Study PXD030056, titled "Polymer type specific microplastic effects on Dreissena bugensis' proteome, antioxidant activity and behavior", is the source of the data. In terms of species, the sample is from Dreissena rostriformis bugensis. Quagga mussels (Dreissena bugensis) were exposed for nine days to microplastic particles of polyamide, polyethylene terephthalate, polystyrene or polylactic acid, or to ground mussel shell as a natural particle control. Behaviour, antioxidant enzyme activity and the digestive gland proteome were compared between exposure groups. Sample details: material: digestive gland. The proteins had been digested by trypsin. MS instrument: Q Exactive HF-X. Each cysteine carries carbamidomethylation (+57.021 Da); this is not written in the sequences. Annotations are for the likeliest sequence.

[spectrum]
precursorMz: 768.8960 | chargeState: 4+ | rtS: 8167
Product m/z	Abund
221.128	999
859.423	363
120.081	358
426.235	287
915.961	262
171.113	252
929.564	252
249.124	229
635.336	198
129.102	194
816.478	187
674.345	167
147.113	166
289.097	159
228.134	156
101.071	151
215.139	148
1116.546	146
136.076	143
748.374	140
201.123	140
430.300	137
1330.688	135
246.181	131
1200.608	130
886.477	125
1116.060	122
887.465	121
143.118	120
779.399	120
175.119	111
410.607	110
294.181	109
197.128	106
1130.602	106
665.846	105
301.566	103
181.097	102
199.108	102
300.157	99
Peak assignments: nothing assigned
Peptide candidates: unknown
Measured neutral mass: 3071.555 Da